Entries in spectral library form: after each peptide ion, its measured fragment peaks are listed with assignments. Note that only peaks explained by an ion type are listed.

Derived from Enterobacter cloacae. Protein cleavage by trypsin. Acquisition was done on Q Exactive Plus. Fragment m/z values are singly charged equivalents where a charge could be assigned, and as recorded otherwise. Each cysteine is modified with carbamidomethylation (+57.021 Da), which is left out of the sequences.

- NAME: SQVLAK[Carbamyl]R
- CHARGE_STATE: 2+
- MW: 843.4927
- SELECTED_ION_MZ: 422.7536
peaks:
x:60.045 intensity:35 assignment:a1
x:72.082 intensity:17 assignment:imm V
x:84.045 intensity:6 assignment:imm Q-NH3
x:86.097 intensity:100 assignment:imm L/I
x:101.072 intensity:3 assignment:imm Q
x:158.093 intensity:3 assignment:y1-NH3
x:175.120 intensity:24 assignment:y1
x:188.104 intensity:5 assignment:a2
x:199.072 intensity:11 assignment:b2-NH3
x:216.099 intensity:91 assignment:b2
x:315.167 intensity:15 assignment:b3
x:346.220 intensity:4 assignment:y2
x:400.232 intensity:5 assignment:y3-NH3
x:417.257 intensity:23 assignment:y3
x:513.315 intensity:10 assignment:y4-NH3
x:530.342 intensity:49 assignment:y4
x:612.384 intensity:17 assignment:y5-NH3
x:629.411 intensity:61 assignment:y5
Confidence in the match: strong, 90%